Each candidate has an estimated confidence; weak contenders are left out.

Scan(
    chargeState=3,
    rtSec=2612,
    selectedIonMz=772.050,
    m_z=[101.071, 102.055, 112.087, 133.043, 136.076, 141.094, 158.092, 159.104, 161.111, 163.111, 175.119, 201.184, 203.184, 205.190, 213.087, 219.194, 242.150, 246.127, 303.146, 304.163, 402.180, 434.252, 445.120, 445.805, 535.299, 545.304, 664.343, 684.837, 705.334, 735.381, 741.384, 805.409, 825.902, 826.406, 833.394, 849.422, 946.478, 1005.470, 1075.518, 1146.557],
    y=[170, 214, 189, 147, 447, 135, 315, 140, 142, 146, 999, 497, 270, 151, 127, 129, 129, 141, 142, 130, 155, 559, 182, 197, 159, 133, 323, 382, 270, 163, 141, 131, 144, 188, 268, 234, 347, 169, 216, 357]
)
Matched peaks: 175.119 (y1), 434.252 (b1), 136.076 (Imm-Y), 684.837 (b9++), 1146.557 (y9), 946.478 (y7), 664.343 (b3), 158.092 (y1-NH3), 705.334 (y5), 833.394 (y6), 849.422 (b5), 1075.518 (y8), 102.055 (Imm-E), 112.087 (Imm-R-NH3), 826.406 (y13++ isotope), 101.071 (Imm-Q), 735.381 (b4), 535.299 (b2), 402.180 (internal-IQC[Carbamidomethyl]), 133.043 (Imm-C(cam)), 825.902 (y13++), 741.384 (b10++), 545.304 (y4), 805.409 (b11++), 304.163 (y2), 242.150 (internal-IQ)
ID: [iTRAQ8plex]-ETEANYRAEIQC[Carbamidomethyl]LQER
How sure: high
Mods: an iTRAQ 8-plex tag on the N-terminus and carbamidomethylation on C12 | Calculated monoisotopic mass: 2313.1326 Da | Cleavages seen: 13 of 15 | Observed mass: 2313.128 Da

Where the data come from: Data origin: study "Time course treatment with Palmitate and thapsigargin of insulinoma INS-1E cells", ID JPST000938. The sample is from Rattus rattus. Sample conditions: material: INS-1E insulinoma cells; strain: INS-1E. Digestion protease: trypsin. The fragmentation method was HCD, and the measurements were made on LTQ Orbitrap Velos.